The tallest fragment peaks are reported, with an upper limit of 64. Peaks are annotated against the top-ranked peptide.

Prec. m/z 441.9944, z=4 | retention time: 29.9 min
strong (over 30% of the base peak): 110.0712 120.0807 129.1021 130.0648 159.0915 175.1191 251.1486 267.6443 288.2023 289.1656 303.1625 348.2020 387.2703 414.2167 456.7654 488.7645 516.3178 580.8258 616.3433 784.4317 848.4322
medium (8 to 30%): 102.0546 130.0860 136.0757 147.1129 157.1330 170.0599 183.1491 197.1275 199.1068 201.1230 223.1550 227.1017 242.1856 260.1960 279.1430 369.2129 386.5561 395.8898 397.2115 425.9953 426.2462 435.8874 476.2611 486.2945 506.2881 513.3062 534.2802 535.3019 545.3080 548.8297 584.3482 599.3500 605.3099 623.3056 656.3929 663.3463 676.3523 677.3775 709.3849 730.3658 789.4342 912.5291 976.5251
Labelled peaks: y_1 = 175.1191 | y_2 = 288.2023 | y_3 = 387.2703 | y_4 = 516.3178 | y_5 = 663.3463 | y_7 = 848.4322 | y_8 = 976.5251 | y_8(2+) = 488.7645 | y_9(2+) = 545.3080 | y_10(2+) = 580.8258 | y_11(2+) = 616.3433 | y_12(2+) = 709.3849 | b_3 = 348.2020 | b_4 = 534.2802 | b_4(2+) = 267.6443 | b_5 = 605.3099 | b_5(2+) = 303.1625 | b_6 = 676.3523 | b_7 = 789.4342 | y_5-CH4SO = 599.3500 | y_7-CH4SO = 784.4317 | y_8-CH4SO = 912.5291 | y_8-CH4SO(2+) = 456.7654 | y_9-CH4SO(2+) = 513.3062 | y_10-CH4SO(2+) = 548.8297 | y_11-CH4SO(2+) = 584.3482 | y_12-CH4SO(2+) = 677.3775 | a_2 = 183.1491 | a_4 = 506.2881 | precursor-CH4SO(4+) = 425.9953 | int LH-CO = 223.1550 | int IK = 242.1856 | int LH = 251.1486 | immonium E = 102.0546 | immonium H = 110.0712 | immonium W = 159.0915 | precursor-CH4SO(4+)+i = 426.2462
Hits:
1. PLHWAAIKGQM[Oxidation]EVIR 99%
Mods: oxidation on M11
Molecular formula: C80H129N23O20S
Intensity explained: 67%
Cleavages seen: 11 of 14
Peptide ends: one end was not made by the enzyme
Residues whose order the peaks leave open: P1-H3, G9-Q10

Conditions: Sample details: run type: standard; material: synthetic tryptic peptide pool. The instrument in this experiment was Orbitrap Fusion ETD; ions were fragmented by HCD. Origin: chemical peptide synthesis.